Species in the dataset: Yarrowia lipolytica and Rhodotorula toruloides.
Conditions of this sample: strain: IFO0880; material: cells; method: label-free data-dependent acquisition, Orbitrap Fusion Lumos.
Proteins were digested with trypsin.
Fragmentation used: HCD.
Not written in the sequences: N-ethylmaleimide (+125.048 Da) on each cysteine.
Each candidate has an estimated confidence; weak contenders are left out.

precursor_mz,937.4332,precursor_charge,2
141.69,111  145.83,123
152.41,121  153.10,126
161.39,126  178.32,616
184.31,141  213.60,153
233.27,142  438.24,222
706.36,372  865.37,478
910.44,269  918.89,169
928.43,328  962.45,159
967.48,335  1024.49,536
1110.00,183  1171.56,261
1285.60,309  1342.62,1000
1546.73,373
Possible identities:
1. AGAGAGFGGGFGGGFGGPGYGAK (probable)
Modifications: none; Chemical formula: C85H116N24O25; Calculated monoisotopic mass: 1872.8543 Da; Precursor mass error: -1.3 ppm; Backbone bonds with an ion: 9 of 22; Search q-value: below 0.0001; Measured neutral mass: 1872.852 Da; Termini: one end was not made by the enzyme
Fragment ions:
141.69,111[?]  145.83,123[?]
152.41,121[?]  153.10,126[?]
161.39,126[?]  178.32,616[?]
184.31,141[?]  213.60,153[?]
233.27,142[?]  438.24,222[y4]
706.36,372[y8]  865.37,478[?]
910.44,269[y10]  918.89,169[?]
928.43,328[p-H2O^2]  962.45,159[?]
967.48,335[y11]  1024.49,536[y12]
1110.00,183[?]  1171.56,261[y13]
1285.60,309[y15]  1342.62,1000[y16]
1546.73,373[y18]